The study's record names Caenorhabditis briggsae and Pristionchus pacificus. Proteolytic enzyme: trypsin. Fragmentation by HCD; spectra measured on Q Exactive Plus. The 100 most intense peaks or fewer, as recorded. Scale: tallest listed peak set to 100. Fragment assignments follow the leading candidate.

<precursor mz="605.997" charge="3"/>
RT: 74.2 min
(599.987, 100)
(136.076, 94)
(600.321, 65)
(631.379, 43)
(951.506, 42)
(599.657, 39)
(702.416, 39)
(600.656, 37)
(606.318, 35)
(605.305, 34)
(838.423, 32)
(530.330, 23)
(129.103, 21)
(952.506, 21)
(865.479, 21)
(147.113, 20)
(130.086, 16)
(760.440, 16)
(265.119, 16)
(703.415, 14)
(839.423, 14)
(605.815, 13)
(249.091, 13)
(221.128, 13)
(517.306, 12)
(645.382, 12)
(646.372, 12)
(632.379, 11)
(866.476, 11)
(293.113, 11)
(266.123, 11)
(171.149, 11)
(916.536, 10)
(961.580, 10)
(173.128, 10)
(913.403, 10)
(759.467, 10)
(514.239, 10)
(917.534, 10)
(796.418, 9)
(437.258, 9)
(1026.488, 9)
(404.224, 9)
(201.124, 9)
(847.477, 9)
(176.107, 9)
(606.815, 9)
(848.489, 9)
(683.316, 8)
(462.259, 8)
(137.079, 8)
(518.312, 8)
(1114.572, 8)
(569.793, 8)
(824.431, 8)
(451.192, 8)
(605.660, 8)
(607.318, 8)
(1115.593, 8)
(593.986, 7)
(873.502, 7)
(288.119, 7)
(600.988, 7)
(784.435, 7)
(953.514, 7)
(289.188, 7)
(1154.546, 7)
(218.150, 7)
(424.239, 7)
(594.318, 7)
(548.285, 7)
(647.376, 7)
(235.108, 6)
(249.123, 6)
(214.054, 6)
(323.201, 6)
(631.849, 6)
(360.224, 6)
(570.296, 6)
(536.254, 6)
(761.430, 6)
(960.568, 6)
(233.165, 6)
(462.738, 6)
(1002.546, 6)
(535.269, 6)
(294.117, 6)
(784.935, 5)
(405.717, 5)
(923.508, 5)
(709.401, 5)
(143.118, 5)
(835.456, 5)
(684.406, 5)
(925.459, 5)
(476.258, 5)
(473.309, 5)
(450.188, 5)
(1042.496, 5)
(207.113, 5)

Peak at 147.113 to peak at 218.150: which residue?
Observed difference: 71.037. Matching residue: alanine (A). Residue mass: 71.037.

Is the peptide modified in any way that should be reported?
No.

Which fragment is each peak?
{"147.113": "y1", "218.150": "y2", "289.188": "y3", "360.224": "y4", "473.309": "y5", "530.330": "y6", "631.379": "y7", "702.416": "y8", "865.479": "y9", "784.435": "y17 2+", "249.123": "b2", "514.239": "b5", "838.423": "b9", "951.506": "b10", "476.258": "b10 2+", "1114.572": "b11", "129.103": "y1-H2O", "130.086": "y1-NH3", "201.124": "y2-NH3", "684.406": "y8-H2O", "424.239": "y9-H2O 2+", "221.128": "a2", "923.508": "a10", "207.113": "internal-YA-CO", "235.108": "internal-YA", "266.123": "internal-AGH", "136.076": "imm. Y", "137.079": "imm. Y iso1", "632.379": "y7 iso1", "703.415": "y8 iso1", "784.935": "y17 2+ iso1", "839.423": "b9 iso1", "866.476": "y9 iso1", "952.506": "b10 iso1", "953.514": "b10 iso2"}

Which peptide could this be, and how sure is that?
FTAGHPVGALYATGLAAAK
Posterior probability: 99%

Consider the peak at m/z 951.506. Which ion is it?
Peak at m/z 951.506, assigned b10: the first 10 residues (FTAGHPVGAL), charge 1+.